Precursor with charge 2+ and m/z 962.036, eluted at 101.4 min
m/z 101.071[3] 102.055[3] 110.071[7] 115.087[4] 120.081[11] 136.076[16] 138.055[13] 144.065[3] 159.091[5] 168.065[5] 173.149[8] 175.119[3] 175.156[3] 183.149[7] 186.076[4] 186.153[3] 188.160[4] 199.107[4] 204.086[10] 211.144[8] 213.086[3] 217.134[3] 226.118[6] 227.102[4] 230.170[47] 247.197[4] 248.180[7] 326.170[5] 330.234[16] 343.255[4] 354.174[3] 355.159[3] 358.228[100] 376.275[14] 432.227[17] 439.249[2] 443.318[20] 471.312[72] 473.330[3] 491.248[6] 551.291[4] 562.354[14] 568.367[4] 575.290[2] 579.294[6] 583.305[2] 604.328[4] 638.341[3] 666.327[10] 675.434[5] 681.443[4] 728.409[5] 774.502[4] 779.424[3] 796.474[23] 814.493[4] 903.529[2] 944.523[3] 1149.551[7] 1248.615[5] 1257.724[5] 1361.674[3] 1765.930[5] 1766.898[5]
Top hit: [TMT6plex]-SDFSPSGLEVIWK[TMT6plex] - firm
Mods: a TMT 6/10/11-plex tag on the N-terminus and a TMT 6/10/11-plex tag on K13
Molecular formula: C84[13C]8H141N17[15N]2O25
Bonds covered: 8 of 12
Observed mass: 1922.057 Da
Ion assignments: tag ion (230.170), b2 (432.227), y1 (376.275), y2 (562.354), F immonium (120.081), b4 (666.327), b9 (1149.551), b3 (579.294), y3 (675.434), W immonium (159.091), y9 (1257.724), b10 (1248.615), y4 (774.502), a3 (551.291), E immonium (102.055), y5 (903.529)

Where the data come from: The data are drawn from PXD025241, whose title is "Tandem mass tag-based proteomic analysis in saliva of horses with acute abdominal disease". Material from Equus caballus was analysed. Recorded for this sample: material: saliva; mixed conditions: acute abdominal disease and healthy horses with pooled internal standard. Enzyme: trypsin. Analysis was carried out on Q Exactive Plus.